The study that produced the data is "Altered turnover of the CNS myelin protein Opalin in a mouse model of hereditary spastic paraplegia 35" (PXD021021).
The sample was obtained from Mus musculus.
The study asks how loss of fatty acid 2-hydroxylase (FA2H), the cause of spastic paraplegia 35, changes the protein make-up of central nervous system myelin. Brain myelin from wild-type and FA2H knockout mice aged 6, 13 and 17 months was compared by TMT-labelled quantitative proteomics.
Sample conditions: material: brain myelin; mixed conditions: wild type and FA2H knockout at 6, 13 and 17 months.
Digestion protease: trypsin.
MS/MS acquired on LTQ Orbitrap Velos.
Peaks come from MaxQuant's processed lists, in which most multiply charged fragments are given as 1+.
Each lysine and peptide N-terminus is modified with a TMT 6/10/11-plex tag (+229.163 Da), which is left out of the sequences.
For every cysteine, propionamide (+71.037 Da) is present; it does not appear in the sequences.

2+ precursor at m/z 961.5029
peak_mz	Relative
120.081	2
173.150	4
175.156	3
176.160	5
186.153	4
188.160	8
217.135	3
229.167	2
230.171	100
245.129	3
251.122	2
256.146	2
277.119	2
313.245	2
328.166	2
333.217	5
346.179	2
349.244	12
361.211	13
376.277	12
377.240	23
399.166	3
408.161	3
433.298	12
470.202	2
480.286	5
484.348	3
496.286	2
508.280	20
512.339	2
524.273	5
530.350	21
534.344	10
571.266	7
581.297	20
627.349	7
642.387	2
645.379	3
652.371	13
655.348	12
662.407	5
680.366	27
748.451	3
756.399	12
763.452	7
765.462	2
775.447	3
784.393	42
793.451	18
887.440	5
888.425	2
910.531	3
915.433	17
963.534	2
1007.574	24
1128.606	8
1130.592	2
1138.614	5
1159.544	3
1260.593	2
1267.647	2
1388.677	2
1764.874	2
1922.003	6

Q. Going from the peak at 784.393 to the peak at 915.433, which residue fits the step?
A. The gap amounts to 131.040; the matching residue is methionine (M) at residue mass 131.040.

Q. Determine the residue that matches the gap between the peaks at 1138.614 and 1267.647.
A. A residue mass of 129.043, that of glutamate (E), matches the observed gap of 129.033.

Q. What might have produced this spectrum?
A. FMFEMPFTQTGK
Confidence in the match: almost certain

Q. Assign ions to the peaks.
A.
y1: 376.28
y2: 433.30
y3: 534.34
y4: 662.41
y5: 763.45
y6: 910.53
y7: 1007.57
y8: 1138.61
y9: 1267.65
b1: 377.24
b2: 508.28
b3: 655.35
b4: 784.39
b5: 915.43
b7: 1159.54
b8: 1260.59
b9: 1388.68
y4-17: 645.38
a1: 349.24
a2: 480.29
a3: 627.35
a4: 756.40
a5: 887.44
precursor: 1922.00
internal PF-28: 217.14
internal PF: 245.13
internal FE: 277.12
internal PFT-18: 328.17
internal PFT: 346.18
internal MFE: 408.16
imm F: 120.08
tag ion: 230.17

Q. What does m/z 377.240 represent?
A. The peak at m/z 377.240 comes from b1, that is, the first residue (F), charge 1+.

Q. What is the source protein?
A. Dedicator of cytokinesis protein 9 (Dock9, Q8BIK4), residues 1882 to 1893.

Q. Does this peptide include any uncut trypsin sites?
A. None present.

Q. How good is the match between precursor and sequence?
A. By calculation the m/z is 961.5015, which means an error of +1.5 ppm.